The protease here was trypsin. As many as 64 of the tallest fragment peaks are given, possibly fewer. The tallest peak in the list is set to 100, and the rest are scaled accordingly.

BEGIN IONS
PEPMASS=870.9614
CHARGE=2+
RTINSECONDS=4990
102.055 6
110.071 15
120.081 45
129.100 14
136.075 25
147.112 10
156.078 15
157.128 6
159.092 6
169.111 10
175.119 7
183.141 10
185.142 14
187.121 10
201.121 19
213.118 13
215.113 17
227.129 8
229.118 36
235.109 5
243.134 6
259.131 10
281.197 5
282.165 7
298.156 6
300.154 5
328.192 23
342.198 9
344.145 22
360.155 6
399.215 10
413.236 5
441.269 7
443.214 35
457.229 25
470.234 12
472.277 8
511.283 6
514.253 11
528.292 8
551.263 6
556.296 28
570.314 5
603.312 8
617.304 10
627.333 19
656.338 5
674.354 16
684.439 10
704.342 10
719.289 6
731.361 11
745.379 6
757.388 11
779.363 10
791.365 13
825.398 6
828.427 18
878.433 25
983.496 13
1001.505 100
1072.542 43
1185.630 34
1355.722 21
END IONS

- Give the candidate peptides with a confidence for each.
  #1 IDIDVLAPLSSFAATAH: almost certain, 99%

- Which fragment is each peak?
  1001.51 = y10 | 120.08 = immonium F | 1072.54 = y11 | 229.12 = b2 | 443.21 = internal DIDV | 1185.63 = y12 | 556.30 = b5 | 457.23 = b4 | 344.15 = internal DID | 201.12 = a2 | 156.08 = y1 | 110.07 = immonium H | 791.37 = y8 | 983.50 = y10-H2O | 470.23 = y5 | 704.34 = y7 | 617.30 = y6 | 342.20 = b3 | 603.31 = internal PLSSFA | 441.27 = internal IDVL | 235.11 = internal SF

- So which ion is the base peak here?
  At m/z 1001.505 the ion is y10, which denotes the last 10 residues (PLSSFAATAH), charge 1+.